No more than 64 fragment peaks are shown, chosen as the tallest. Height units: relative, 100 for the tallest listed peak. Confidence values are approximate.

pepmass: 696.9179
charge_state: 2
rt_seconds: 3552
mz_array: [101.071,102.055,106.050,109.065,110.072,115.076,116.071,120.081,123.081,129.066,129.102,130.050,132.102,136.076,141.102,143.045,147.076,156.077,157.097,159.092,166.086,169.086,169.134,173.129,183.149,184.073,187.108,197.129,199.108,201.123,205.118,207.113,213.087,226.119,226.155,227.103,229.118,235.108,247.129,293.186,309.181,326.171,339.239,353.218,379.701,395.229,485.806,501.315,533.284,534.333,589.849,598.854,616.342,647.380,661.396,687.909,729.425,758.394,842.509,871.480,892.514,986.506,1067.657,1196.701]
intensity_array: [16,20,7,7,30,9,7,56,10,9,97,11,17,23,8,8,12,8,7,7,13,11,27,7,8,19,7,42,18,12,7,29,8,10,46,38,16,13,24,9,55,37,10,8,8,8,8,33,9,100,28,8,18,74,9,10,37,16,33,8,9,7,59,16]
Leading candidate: VPEPKIIDAALRA
Assignment confidence: 99%
Modifications: none | Precursor mass error: +5.5 ppm | Share of listed intensity explained: 52% | Backbone bonds with an ion: 8 of 12 | Protein: Cytochrome c oxidase subunit 5A, mitochondrial (Cox5a, P12787) | Taxon: Mus musculus | Measured neutral mass: 1391.821 Da | Order taken from the database: A9-A13
Fragment assignments: 102.055 (E immonium), 169.134 (a2), 197.129 (b2), 199.108 (int PE-CO), 201.123 (int ID-CO), 226.155 (int PK), 227.103 (int PE), 229.118 (int ID), 326.171 (b3), 339.239 (int PKI), 485.806 (y9^2), 501.315 (y5), 534.333 (y10^2), 589.849 (y11-H2O^2), 598.854 (y11^2), 616.342 (y6), 647.380 (y12^2), 687.909 (precursor-H2O^2), 729.425 (y7), 842.509 (y8), 892.514 (b8), 1067.657 (y10), 1196.701 (y11)

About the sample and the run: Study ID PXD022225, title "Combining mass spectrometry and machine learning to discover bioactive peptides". Biological source: Mus musculus. Peptidome map of seven metabolically active mouse tissues (liver, muscle, ileum, brain, pancreas, epididymal and subcutaneous fat) from four diabetes-research mouse groups: leptin receptor-deficient db/db versus db/+ on C57BL/KS, and C57BL/6J on low-fat versus high-fat diet, with 12 animals per group. The data were used to train a machine learning model that ranks candidate bioactive peptides, some of which were then tested for function. Heat-stabilized tissue extracted with 0.5% acetic acid or 6 M urea, 10 kDa MWCO filtration, C8 StageTips, no reduction/alkylation; nano-LC C18 160 min gradient on Q Exactive/QE HF, top6 HCD DDA. The sample: material: brain; strain: C57BL/KS; genotype: Lepr db/+; health: lean control; time: age 15 weeks. Proteolytic digestion was not part of the sample preparation. The peptide ions were fragmented by HCD.